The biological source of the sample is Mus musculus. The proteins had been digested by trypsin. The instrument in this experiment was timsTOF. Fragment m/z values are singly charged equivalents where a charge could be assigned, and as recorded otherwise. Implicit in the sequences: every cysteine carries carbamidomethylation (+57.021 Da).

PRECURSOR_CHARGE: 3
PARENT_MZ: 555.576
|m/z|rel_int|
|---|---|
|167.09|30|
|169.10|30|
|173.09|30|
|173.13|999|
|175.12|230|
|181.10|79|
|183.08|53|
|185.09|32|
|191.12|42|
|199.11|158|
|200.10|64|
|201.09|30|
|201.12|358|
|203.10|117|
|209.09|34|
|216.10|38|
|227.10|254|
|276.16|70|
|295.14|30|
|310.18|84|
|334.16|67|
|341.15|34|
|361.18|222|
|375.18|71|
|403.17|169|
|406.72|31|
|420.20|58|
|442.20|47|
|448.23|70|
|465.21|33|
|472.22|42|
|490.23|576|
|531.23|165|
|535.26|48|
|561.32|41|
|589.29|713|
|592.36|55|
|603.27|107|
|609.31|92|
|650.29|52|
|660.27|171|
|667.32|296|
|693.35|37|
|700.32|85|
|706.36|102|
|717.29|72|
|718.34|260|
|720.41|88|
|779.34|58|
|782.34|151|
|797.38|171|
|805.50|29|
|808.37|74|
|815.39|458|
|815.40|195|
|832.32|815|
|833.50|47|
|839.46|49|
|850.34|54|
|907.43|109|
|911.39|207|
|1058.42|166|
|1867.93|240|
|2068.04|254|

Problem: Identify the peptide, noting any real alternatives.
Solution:
1. EPGHQEGDPEVEADR, probability 99%

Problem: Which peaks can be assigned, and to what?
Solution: [(173.09, "internal EA-CO"), (175.12, "y1"), (181.10, "y3++"), (183.08, "internal EA-H2O"), (199.11, "a2"), (201.09, "internal EA"), (209.09, "b2-H2O"), (227.10, "b2"), (361.18, "y3"), (403.17, "b4-H2O"), (420.20, "internal PGHQ"), (472.22, "y4-H2O"), (490.23, "y4"), (531.23, "b5-H2O"), (589.29, "y5"), (660.27, "b6-H2O"), (700.32, "y6-H2O"), (717.29, "b7-H2O"), (718.34, "y6"), (797.38, "y7-H2O"), (815.39, "y7"), (832.32, "b8-H2O"), (850.34, "b8"), (1058.42, "b10-H2O")]

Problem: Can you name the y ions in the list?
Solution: y1, y3, y4, y5, y6 and y7.

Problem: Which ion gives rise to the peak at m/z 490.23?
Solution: Assignment for m/z 490.23: y4, i.e. the last 4 residues (EADR), charge 1+.

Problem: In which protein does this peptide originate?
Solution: Golgi integral membrane protein 4 (Golim4, Q8BXA1), residues 491 to 505.